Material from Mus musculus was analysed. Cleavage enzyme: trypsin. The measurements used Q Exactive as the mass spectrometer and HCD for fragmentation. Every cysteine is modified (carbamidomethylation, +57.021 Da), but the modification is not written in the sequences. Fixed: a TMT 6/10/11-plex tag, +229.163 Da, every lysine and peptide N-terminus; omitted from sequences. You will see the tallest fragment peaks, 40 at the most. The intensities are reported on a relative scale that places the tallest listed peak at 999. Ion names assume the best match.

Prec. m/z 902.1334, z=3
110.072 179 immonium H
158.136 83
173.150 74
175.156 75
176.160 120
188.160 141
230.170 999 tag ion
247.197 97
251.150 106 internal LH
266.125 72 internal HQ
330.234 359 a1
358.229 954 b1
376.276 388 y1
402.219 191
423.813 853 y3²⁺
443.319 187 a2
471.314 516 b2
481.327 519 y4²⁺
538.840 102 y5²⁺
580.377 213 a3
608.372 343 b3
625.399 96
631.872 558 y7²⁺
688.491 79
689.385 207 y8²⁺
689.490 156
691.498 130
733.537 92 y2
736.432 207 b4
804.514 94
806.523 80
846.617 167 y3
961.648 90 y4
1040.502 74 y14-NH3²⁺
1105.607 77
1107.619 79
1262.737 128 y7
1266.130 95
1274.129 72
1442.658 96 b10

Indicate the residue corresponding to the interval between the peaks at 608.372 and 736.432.
The gap equals 128.060 and corresponds to glutamine (Q), which has a residue mass of 128.059.

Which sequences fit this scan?
QLHQSCQTDDGEDDLKK (prob. 0.99)

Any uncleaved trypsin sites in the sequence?
The sequence shows 1: after K16.

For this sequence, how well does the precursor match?
Calculation gives m/z 902.1320, hence an error of +1.5 ppm.